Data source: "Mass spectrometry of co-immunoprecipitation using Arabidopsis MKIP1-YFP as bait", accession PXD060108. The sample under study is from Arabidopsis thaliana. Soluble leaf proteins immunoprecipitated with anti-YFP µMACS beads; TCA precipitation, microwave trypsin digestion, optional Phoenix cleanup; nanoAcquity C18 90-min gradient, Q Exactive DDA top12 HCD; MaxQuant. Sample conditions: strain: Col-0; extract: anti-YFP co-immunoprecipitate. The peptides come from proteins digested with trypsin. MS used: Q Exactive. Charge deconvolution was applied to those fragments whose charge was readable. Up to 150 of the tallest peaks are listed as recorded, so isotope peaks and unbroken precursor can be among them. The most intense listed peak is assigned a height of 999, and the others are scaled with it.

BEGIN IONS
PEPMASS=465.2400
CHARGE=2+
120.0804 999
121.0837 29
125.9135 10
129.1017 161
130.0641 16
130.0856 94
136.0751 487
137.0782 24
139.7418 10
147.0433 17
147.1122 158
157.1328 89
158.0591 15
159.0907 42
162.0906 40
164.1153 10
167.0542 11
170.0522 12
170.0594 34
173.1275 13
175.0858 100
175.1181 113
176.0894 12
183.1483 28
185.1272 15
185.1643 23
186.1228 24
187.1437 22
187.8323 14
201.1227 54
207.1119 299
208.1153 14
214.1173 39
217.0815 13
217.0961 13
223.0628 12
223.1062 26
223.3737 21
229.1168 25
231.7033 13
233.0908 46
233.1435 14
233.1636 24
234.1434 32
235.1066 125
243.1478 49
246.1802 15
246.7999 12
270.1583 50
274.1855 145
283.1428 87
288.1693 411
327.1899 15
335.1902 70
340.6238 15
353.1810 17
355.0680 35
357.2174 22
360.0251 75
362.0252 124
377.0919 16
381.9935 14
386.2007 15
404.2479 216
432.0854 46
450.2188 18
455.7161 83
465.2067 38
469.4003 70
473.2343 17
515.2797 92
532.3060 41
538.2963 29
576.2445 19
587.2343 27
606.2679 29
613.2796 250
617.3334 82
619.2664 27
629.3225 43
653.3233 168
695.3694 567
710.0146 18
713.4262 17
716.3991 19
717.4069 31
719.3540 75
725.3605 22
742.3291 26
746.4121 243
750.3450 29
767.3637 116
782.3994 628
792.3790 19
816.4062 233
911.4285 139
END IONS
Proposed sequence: FSYQTGVK
Certainty: firm
Lower-ranked matches: none close
Modifications: none
Formula: C43H64N10O13
Theoretical neutral mass: 928.4654 Da
Precursor error: +0.0 ppm
Cleavages seen: 6 of 7
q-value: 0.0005
What each peak is:
120.0804 F immonium
121.0837 F immonium isotope
129.1017 y1-H2O
130.0856 y1-NH3
136.0751 Y immonium
137.0782 Y immonium isotope
147.1122 y1
207.1119 a2
208.1153 a2 isotope
217.0961 b2-H2O
235.1066 b2
246.1802 y2
386.2007 internal-QTGV
404.2479 y4
515.2797 y5-NH3
532.3060 y5
695.3694 y6
782.3994 y7